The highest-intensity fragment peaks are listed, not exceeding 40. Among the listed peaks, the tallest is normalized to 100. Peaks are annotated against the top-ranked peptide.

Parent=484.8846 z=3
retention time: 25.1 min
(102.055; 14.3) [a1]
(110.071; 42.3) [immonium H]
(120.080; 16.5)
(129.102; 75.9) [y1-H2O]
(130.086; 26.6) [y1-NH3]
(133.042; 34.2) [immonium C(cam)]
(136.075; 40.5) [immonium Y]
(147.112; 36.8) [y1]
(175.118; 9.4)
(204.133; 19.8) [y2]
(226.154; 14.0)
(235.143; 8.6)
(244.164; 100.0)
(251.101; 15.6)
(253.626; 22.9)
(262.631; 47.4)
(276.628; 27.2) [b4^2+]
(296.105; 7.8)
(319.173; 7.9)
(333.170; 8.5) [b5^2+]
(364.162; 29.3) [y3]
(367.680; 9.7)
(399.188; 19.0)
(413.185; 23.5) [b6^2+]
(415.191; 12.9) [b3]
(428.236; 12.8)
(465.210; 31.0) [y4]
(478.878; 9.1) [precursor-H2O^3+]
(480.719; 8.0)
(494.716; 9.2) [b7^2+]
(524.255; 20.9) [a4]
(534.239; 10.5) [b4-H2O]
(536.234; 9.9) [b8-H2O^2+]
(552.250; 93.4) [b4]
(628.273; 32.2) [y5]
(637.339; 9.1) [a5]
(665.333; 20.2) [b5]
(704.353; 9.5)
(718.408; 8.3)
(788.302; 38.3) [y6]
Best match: EREHLC[+57.0215]YTC[+57.0215]GK
Confidence: 99%
Not ruled out: none close
Matched intensity: 68%; Organism: Sparus aurata; Residues whose order the peaks leave open: E1-E3

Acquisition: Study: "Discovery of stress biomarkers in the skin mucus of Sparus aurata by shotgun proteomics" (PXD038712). Derived from Sparus aurata. Experimental condition: material: skin mucus; treatment: hypoxia. Proteolytic enzyme: trypsin. Data were collected on Q Exactive.